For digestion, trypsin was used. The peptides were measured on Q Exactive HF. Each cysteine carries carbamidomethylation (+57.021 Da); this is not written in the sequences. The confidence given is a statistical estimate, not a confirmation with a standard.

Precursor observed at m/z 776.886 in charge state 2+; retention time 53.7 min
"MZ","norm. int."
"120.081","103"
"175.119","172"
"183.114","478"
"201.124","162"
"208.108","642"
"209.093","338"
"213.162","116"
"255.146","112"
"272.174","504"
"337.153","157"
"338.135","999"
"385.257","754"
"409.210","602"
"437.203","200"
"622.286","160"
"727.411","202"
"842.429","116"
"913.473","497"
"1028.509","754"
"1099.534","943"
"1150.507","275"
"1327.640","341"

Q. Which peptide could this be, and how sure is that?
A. QPEVADADNLDLPR (prob. 0.99)

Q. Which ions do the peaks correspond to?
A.
175.119 → y1
208.108 → b2-H2O
209.093 → b2-NH3
255.146 → y2-NH3
272.174 → y2
337.153 → b3-H2O
338.135 → b3-NH3
385.257 → y3
437.203 → b4-NH3
622.286 → b6-H2O
727.411 → y6
842.429 → y7
913.473 → y8
1028.509 → y9
1099.534 → y10
1150.507 → b11-H2O
1327.640 → y12

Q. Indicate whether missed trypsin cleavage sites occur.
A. None were missed.

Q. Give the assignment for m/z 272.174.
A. Peak at m/z 272.174, assigned y2: the last 2 residues (PR), charge 1+.

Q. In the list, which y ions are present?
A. y1, y2, y3, y6, y7, y8, y9, y10 and y12.